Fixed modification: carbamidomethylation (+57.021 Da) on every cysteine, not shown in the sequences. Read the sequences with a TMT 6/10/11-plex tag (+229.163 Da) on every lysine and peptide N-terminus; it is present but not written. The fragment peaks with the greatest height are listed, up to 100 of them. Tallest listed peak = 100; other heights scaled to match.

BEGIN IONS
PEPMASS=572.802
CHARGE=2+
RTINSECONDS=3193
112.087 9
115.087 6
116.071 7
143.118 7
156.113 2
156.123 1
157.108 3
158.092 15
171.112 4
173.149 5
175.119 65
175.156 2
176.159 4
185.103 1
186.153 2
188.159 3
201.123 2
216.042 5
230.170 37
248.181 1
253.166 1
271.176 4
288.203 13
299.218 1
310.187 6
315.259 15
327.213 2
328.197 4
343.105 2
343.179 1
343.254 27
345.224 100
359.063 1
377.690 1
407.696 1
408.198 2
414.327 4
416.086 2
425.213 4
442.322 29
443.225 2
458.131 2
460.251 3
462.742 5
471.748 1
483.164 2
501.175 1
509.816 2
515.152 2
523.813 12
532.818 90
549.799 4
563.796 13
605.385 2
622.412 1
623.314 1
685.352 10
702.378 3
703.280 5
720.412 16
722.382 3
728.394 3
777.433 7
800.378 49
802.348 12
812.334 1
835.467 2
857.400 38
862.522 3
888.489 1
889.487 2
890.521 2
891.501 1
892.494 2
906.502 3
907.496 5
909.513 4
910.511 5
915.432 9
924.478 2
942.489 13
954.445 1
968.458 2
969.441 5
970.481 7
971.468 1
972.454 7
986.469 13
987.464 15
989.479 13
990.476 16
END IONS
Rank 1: LVY[Phospho]DGIR 99%
PTMs: phosphorylation on Y3
Matched intensity: 62%
Protein match: Catenin alpha-1 (CTNNA1, P35221)
Location: 617-623
Neutral mass: 1143.589 Da
Order taken from the database: none
Ions assigned:
345.224: y3
175.119: y1
800.378: b4
857.400: b5
230.170: tag ion
442.322: b2
343.254: b1
158.092: y1-NH3
315.259: a1
942.489: a6
563.796: precursor-H2O(2+)
288.203: y2
802.348: y6
523.813: precursor-H3PO4(2+)
685.352: b3
112.087: Imm-R-NH3
970.481: b6
143.118: int(GI-CO)
703.280: y5
216.042: Imm-Y(ph)
328.197: y3-NH3
414.327: a2
271.176: y2-NH3
171.112: int(GI)
460.251: y4
157.108: y1-H2O
443.225: y4-NH3
327.213: y3-H2O
458.131: int(VY[Phospho]D)
515.152: int(VY[Phospho]DG)
343.105: int(VY[Phospho])
416.086: int(Y[Phospho]DG)
359.063: int(Y[Phospho]D)

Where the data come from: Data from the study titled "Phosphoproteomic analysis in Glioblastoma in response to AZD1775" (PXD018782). The sample derives from Homo sapiens. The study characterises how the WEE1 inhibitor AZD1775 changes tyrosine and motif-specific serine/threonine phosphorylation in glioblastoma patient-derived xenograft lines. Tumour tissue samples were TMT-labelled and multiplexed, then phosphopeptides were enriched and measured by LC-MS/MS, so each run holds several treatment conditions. The sample: strain: patient-derived xenograft line GBM84; material: glioblastoma xenograft tumour tissue; health: glioblastoma; method: TMT10plex labelling. Digestion of the proteins employed trypsin. Tandem mass spectra were obtained by HCD.